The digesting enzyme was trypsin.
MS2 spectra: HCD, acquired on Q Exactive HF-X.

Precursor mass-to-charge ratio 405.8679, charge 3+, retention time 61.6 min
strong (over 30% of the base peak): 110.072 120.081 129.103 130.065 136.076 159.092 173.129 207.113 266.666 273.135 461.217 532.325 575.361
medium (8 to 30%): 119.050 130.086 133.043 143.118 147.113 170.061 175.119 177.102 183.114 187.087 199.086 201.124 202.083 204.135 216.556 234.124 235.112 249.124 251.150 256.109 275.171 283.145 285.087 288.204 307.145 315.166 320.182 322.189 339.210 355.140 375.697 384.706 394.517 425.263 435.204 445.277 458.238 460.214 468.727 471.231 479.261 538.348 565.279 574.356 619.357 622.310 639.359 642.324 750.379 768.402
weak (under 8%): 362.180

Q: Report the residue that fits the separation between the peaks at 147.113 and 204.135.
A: The spacing comes out at 57.022. That corresponds to glycine (G), residue mass 57.021.

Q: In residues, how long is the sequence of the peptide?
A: 11 residues.

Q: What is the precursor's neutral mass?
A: The neutral mass is 1214.582 Da, from (m/z − 1.00728) × 3.

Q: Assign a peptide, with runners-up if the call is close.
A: NWFEGHGLAGK [99%]

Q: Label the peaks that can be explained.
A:
imm. H 110.07
imm. F 120.08
y1-H2O 129.10
y1-NH3 130.09
y1 147.11
imm. W 159.09
y2 204.14
a2 273.14
y3 275.17
y7++ 320.18
y8-H2O++ 375.70
y8++ 384.71
y5 445.28
y9++ 458.24
y7 639.36
y8 768.40